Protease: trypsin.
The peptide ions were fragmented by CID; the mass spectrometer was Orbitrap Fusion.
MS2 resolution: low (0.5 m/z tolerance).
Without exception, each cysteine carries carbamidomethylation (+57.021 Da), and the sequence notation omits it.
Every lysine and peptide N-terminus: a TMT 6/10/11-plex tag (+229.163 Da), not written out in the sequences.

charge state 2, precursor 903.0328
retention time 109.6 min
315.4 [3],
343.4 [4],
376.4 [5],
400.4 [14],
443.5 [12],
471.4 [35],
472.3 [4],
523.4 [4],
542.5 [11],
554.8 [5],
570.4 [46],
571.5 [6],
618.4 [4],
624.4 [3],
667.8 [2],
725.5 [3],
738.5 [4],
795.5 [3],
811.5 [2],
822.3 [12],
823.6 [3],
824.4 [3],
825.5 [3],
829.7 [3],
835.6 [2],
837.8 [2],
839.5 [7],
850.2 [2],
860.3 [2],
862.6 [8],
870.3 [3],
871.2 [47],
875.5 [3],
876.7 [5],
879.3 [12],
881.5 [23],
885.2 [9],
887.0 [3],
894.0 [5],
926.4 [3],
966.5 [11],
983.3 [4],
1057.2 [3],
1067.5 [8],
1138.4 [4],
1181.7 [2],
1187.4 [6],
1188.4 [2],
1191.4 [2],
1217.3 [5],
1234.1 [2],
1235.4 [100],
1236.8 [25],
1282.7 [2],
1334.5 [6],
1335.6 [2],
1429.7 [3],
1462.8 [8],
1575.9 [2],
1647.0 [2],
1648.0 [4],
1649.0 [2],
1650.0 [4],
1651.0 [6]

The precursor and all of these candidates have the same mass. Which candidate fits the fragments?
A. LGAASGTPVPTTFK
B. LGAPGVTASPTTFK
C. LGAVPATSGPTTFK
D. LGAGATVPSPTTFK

C
Matching b and y ions: 16 for A, 16 for B, 25 for C and 15 for D.

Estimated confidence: high, 99%
Annotation: a_1 (315.4), b_1 (343.4), y_1 (376.4), b_2 (400.4), a_3 (443.5), b_3 (471.4), b_3 13C (472.3), y_2 (523.4), a_4 (542.5), b_4 (570.4), b_4 13C (571.5), y_10++ (618.4), y_3 (624.4), y_4 (725.5), b_6 (738.5), a_7 (811.5), y_5 (822.3), b_7 (839.5), y_6-NH3 (862.6), y_6 (879.3), prec-H2O++ (894.0), b_8 (926.4), y_7 (966.5), y_8 (1067.5), b_11 (1181.7), y_10 (1235.4), b_12 (1282.7), b_13 (1429.7), y_13 (1462.8)